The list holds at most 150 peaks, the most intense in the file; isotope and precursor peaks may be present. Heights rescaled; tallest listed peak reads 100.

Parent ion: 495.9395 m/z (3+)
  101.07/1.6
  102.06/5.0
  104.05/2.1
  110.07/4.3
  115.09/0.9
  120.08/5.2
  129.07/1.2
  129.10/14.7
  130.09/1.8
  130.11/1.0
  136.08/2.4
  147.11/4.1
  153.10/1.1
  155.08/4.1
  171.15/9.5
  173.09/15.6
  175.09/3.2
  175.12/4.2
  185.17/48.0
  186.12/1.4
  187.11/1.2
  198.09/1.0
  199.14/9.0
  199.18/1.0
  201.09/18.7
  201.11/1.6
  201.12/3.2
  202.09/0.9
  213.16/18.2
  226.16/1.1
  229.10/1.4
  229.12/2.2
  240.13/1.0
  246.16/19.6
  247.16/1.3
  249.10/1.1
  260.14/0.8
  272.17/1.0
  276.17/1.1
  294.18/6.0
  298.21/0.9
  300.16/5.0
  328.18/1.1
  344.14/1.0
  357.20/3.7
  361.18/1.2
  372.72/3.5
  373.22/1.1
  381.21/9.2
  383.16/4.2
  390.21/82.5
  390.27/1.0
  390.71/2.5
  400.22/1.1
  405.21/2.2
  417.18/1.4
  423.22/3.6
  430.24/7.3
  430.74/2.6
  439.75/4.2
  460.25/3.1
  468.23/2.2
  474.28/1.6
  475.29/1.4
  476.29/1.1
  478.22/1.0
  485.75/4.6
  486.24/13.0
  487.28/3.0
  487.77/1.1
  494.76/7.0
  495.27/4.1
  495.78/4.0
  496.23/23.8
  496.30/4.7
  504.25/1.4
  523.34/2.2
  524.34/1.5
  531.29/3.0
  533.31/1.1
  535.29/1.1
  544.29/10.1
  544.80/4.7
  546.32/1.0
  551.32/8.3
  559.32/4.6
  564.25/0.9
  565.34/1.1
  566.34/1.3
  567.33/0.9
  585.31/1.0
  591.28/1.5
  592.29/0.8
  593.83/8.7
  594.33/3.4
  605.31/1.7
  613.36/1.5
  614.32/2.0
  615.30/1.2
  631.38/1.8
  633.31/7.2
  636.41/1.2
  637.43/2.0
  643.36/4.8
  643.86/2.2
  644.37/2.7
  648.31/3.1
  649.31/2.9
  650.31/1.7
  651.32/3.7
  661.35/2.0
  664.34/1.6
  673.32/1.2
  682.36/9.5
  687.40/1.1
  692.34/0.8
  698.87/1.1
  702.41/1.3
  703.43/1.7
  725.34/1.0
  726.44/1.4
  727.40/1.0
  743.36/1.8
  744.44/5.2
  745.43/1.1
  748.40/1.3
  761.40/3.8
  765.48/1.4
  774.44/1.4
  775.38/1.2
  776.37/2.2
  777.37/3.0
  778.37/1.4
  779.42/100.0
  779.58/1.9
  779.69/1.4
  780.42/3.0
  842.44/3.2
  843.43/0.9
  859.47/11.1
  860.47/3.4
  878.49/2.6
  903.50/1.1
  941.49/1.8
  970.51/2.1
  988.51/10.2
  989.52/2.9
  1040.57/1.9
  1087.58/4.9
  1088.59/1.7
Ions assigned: 102.06 is imm. E | 173.09 is a2 | 175.12 is y1 | 201.09 is b2 | 202.09 is b2 M+1 | 246.16 is y2 | 247.16 is y2 M+1 | 298.21 is internal VVV | 300.16 is b3 | 344.14 is internal VEN(+0.98) | 361.18 is y3 | 372.72 is y7^2 | 373.22 is y7^2 M+1 | 400.22 is internal N(+0.98)GKV | 430.24 is y8^2 | 430.74 is y8^2 M+1 | 460.25 is y4 | 485.75 is y9-H2O^2 | 535.29 is y10-H2O^2 | 544.29 is y10^2 | 544.80 is y10^2 M+1 | 559.32 is y5 | 585.31 is y11-NH3^2 | 593.83 is y11^2 | 594.33 is y11^2 M+1 | 643.36 is y12^2 | 643.86 is y12^2 M+1 | 725.34 is b7-NH3 | 744.44 is y7 | 842.44 is y8-NH3 | 843.43 is y8-NH3 M+1 | 859.47 is y8 | 860.47 is y8 M+1 | 988.51 is y9 | 989.52 is y9 M+1 | 1087.58 is y10 | 1088.59 is y10 M+1
Possible identities:
1) AEVVVEN(+0.98)GKVVDAR [firm, 99%]
Modified residues: deamidation on N7
Monoisotopic mass: 1484.7835 Da
Precursor mass error: +8.9 ppm
Share of listed intensity explained: 25%
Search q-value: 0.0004
Source protein: Periplasmic [NiFe] hydrogenase large subunit (hysA, Q72AS3)
Position in protein: 33-46
Taxon: Nitratidesulfovibrio vulgaris
Precursor neutral mass: 1484.797 Da

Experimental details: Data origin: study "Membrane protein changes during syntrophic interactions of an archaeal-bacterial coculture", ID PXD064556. Species listed for the study: Nitratidesulfovibrio vulgaris str. Hildenborough and Methanococcus maripaludis S2. Sample details: material: whole cells; medium: CCMA medium, anaerobic, 37 °C; time: stationary phase. The proteins had been digested by trypsin. The mass spectrometer used was Orbitrap Exploris 480, with HCD as the fragmentation method.